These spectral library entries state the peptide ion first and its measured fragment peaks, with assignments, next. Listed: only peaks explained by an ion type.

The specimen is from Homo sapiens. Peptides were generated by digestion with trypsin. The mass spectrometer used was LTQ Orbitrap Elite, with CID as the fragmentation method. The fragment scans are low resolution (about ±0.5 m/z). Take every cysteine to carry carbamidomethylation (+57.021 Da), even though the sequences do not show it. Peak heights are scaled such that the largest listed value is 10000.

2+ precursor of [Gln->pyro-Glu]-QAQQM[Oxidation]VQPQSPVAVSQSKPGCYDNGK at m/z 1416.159
439.27=893 <b4>
568.38=1178 <b5-H2O>
586.30=5329 <b5>
587.12=781 <b5 isotope>
596.32=1391 <y5>
657.38=1788 <a6>
685.49=3318 <b6>
910.44=10000 <y8>
911.46=2983 <y8 isotope>
1010.38=3796 <y19²⁺ or b19²⁺>
1065.35=3138 <y20-H2O²⁺>
1109.62=2688 <b21-H2O²⁺>
1340.73=5828 <y12>
1341.74=975 <y12 isotope>
1439.80=1589 <y13>
1493.75=1382 <y14-NH3>
1510.80=3968 <y14>
1511.88=2811 <y14 isotope>
1706.96=8328 <y16 or b16>
1793.99=3039 <y17 or b17>
ID confidence: 0.99